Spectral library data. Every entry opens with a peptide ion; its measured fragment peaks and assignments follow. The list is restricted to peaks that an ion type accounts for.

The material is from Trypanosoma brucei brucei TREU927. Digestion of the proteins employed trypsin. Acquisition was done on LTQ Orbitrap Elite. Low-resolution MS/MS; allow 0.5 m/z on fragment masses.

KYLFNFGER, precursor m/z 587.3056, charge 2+
175.1 65 y1
275.1 151 b2-NH3
292.2 129 b2
361.3 144 y3
387.4 99 b3-H2O
388.3 128 b3-NH3
405.3 82 b3
552.5 170 b4
553.4 64 b4 M+1
622.4 235 y5
623.4 105 y5 M+1
649.4 58 b5-NH3
769.4 651 y6
770.4 280 y6 M+1
813.5 69 b6
882.5 975 y7
883.5 422 y7 M+1
1028.6 69 y8-NH3
1045.5 999 y8
1046.6 587 y8 M+1
Conf.: very high, 99%

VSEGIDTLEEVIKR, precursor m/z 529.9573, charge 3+
159.2 38 a2
169.1 22 b2-H2O
187.1 92 b2
298.2 33 b3-H2O
444.1 29 y7(2+)
494.5 40 y8(2+)
552.0 121 y9(2+)
608.4 33 y10(2+)
637.1 499 y11(2+)
692.7 117 y12-H2O(2+) or y12-NH3(2+)
701.6 999 y12(2+)
745.1 817 y13(2+)
Conf.: very high, 99%

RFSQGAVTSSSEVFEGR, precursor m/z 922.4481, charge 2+
508.3 44 y4
607.3 229 y5
608.4 43 y5 M+1
647.4 56 b6
729.4 179 b7-NH3
746.4 113 b7
747.5 37 b7 M+1
847.5 83 b8
910.3 77 y8
913.8 999 p-H2O(2+)
934.5 45 b9
997.5 74 y9
1021.6 37 b10
1098.6 122 y10
1099.5 55 y10 M+1
1197.6 54 y11
1209.7 79 a12
1220.6 108 b12-NH3
1221.7 40 b12-NH3 M+1
1237.6 291 b12
1238.7 179 b12 M+1
1268.8 40 y12
1319.7 35 b13-NH3
1325.8 93 y13
1326.7 46 y13 M+1
1336.7 191 b13
1337.7 50 b13 M+1
1483.7 94 b14
1540.8 69 y15
1595.8 110 b15-NH3
1596.8 53 b15-NH3 M+1
1612.8 260 b15
1613.8 200 b15 M+1
1670.8 54 y16-NH3
1687.7 100 y16
1688.9 103 y16 M+1
Conf.: very high, 99%

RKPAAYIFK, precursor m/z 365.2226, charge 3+
120.1 171 F immonium
136.1 293 Y immonium
147.1 519 y1
227.1 212 b4(2+)
262.5 508 b5(2+)
294.3 715 y2
321.5 115 y5(2+)
344.1 438 b6(2+)
389.3 360 y3-H2O
400.8 999 b7(2+)
405.3 721 y7(2+)
407.3 671 y3
408.3 147 y3 M+1
453.3 210 b4
465.3 192 b8-H2O(2+)
474.4 717 b8(2+)
524.4 138 b5
570.4 685 y4
571.4 294 y4 M+1
641.4 307 y5
642.4 111 y5 M+1
Conf.: very high, 99%

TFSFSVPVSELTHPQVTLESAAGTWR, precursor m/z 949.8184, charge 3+
651.4 47 b6-H2O
669.5 23 b6
777.1 23 y14(2+)
877.6 21 y8
929.4 72 b17(2+)
992.2 24 y18(2+)
1090.4 999 y20(2+)
1139.6 67 y21(2+)
1183.5 81 y22(2+)
1300.6 89 y12-H2O or y24(2+)
Conf.: very high, 99%